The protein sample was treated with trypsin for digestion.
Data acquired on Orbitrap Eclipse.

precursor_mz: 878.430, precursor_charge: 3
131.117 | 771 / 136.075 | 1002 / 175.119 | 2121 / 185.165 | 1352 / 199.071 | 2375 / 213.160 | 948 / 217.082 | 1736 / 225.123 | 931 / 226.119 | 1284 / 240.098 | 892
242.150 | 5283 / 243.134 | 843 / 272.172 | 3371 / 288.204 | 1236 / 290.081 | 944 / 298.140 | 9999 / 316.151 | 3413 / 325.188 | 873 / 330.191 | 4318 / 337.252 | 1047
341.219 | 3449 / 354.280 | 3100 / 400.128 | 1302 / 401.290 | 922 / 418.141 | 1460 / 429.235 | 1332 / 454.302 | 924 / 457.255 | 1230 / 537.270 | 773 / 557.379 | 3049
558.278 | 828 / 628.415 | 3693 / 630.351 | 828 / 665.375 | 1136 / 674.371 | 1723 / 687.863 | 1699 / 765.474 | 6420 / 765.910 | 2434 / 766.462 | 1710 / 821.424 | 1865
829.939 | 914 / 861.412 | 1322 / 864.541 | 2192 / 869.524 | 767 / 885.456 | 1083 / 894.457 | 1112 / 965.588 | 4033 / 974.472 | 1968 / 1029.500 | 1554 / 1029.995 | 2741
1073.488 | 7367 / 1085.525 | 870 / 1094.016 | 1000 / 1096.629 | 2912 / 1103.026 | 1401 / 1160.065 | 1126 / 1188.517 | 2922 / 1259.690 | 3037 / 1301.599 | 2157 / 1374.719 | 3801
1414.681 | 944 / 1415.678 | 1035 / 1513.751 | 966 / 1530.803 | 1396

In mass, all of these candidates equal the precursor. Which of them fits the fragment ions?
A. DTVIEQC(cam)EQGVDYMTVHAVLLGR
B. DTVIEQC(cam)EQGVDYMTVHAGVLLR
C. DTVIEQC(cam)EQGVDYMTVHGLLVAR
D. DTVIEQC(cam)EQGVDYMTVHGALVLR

It is B, DTVIEQC(cam)EQGVDYMTVHAGVLLR. Matching the b and y ions to the spectrum gives 21 for A, 23 for B, 20 for C and 21 for D.

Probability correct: 99%
Labelled peaks:
  175.119 y_1
  288.204 y_2
  401.290 y_3
  557.379 y_5
  628.415 y_6
  765.474 y_7
  864.541 y_8
  965.588 y_9
  1096.629 y_10
  1259.690 y_11
  630.351 y_11++
  1374.719 y_12
  687.863 y_12++
  1530.803 y_14
  765.910 y_14++
  829.939 y_15++
  894.457 y_16++
  974.472 y_17++
  1103.026 y_19++
  217.082 b_2
  316.151 b_3
  429.235 b_4
  558.278 b_5
  821.424 y_15-NH3++
  885.456 y_16-H2O++
  1029.500 y_18-H2O++
  1029.995 y_18-NH3++
  1094.016 y_19-H2O++
  199.071 b_2-H2O
  298.140 b_3-H2O
  185.165 int(VI-CO)
  213.160 int(VI)
  225.123 int(IE-H2O)
  243.134 int(IE)
  290.081 int(C(cam)E)
  400.128 int(EQC(cam)-H2O)
  418.141 int(EQC(cam))
  136.075 Y immonium
Apparently also in the isolation window: LQVLLDPDEWEELR (2+), giving b_2 242.150, b_3 341.219, b_4 454.302, y_6 861.412, y_8 1073.488, y_9 1188.517, y_10 1301.599, y_11 1414.681, y_12 1513.751